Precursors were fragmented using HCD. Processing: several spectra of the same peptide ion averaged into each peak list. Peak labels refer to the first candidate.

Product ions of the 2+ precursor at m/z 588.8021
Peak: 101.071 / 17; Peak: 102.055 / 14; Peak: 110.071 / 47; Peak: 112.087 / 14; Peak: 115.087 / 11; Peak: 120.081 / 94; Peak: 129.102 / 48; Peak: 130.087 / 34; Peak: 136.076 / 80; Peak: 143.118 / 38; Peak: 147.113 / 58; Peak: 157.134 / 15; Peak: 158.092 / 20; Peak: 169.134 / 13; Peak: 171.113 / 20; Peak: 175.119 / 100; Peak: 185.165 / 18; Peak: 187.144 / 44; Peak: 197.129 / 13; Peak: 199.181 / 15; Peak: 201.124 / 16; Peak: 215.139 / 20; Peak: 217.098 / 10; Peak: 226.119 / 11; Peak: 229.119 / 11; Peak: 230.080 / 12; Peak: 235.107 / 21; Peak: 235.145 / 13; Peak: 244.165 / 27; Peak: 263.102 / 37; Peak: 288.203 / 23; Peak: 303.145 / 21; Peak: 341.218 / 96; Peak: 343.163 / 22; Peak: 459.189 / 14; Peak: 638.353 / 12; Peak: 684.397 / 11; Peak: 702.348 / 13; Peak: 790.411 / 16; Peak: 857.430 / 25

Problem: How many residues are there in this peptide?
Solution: A total of 10 residues.

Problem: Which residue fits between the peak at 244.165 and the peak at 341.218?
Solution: With a residue mass of 97.053, proline (P) matches the gap of 97.053.

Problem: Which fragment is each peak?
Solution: y1 at 147.113; y2 at 244.165; y3 at 341.218; y6 at 702.348; b2 at 263.102; y1-18 at 129.102; y1-17 at 130.087; y6-64 at 638.353; y6-17^2 at 343.163; a2 at 235.107; internal VM(+15.99)DP at 459.189; imm(F) at 120.081

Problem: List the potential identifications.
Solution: FDVIVM(+15.99)DPPK, 99%

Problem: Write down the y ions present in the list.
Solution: y1, y2, y3 and y6.

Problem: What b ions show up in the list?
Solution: b2.